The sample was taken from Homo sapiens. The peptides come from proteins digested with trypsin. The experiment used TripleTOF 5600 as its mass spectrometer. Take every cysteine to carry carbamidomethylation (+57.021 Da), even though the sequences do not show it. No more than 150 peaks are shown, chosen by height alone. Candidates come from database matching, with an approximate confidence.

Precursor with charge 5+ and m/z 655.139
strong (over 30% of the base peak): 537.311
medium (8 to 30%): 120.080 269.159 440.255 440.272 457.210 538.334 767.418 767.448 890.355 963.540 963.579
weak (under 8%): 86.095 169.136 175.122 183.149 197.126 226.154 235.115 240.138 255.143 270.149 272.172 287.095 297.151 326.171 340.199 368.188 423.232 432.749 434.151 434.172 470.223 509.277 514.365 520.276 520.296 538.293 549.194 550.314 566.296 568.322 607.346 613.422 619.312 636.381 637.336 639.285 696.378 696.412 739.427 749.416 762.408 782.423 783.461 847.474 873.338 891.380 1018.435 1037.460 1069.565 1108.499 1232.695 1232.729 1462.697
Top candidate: KPAAGLSAAPVPTAPAAGAPLMDFGNDFVPPAPR 90%
Modified residues: none | Molecular formula: C149H231N39O42S | Monoisotopic mass: 3270.6860 Da | Bond coverage: 14 of 33 | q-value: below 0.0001 | Protein: Reticulon-4 (RTN4, Q9NQC3) | Observed mass: 3270.659 Da | Residues whose order the peaks leave open: K1-P2, A3-L6, S7-A8, P12-A14, P15-L21, M22-D27, P31-A32
Assignments:
537.311 → y5
767.448 → b9
963.579 → b11
120.080 → immonium F
440.255 → y4
269.159 → y5++
457.210 → int(PLMD)
538.334 → b6
696.412 → b8
636.381 → y6
783.461 → y7
255.143 → y2-NH3
86.095 → immonium L/I
520.296 → y5-NH3
340.199 → b8-NH3++
847.474 → b10-NH3
607.346 → b7-H2O
1232.695 → b14
749.416 → b9-H2O
272.172 → y2
1462.697 → y13
423.232 → y4-NH3
197.126 → int(PV)
226.154 → b2
175.122 → y1
432.749 → b10++